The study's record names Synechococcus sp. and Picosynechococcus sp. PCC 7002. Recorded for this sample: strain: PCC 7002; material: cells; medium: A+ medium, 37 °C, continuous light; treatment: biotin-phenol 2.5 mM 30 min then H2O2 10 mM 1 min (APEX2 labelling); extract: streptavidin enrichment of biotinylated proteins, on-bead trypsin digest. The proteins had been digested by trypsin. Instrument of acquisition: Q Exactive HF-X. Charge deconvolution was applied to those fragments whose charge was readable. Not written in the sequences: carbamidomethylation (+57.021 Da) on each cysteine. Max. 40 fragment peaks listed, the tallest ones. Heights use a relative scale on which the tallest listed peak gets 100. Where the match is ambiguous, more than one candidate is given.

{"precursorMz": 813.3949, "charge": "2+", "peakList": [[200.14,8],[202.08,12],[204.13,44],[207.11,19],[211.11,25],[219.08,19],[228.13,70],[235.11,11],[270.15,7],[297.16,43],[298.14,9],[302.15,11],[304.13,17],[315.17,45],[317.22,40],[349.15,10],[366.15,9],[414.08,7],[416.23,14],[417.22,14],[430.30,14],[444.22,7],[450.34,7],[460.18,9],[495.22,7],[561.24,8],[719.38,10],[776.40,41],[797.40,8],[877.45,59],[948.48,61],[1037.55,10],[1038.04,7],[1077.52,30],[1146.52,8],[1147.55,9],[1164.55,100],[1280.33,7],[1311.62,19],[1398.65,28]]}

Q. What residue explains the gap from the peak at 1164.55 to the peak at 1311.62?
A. Gap of 147.07 observed, consistent with residue mass 147.07 for phenylalanine (F).

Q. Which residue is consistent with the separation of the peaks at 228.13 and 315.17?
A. The spacing of 87.04 matches serine (S), whose residue mass is 87.03.

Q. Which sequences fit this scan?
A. LNSFSEATGCEILGK
Certainty: confident

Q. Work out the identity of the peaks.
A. {"204.13": "y_2", "317.22": "y_3", "430.30": "y_4", "719.38": "y_6", "776.40": "y_7", "877.45": "y_8", "948.48": "y_9", "1077.52": "y_10", "1164.55": "y_11", "1311.62": "y_12", "1398.65": "y_13", "228.13": "b_2", "315.17": "b_3", "211.11": "b_2-NH3", "297.16": "b_3-H2O", "298.14": "b_3-NH3", "444.22": "b_4-H2O", "200.14": "a_2", "202.08": "internal NS", "207.11": "internal SF-CO", "235.11": "internal SF", "460.18": "internal GCEI"}

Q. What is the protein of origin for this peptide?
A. Cysteine synthase A (L3556_13955, A0ABT6F2C9, Candidatus Synechococcus), residues 19 to 33.

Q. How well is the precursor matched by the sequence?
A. The error is -0.9 ppm relative to the theoretical m/z of 813.3956.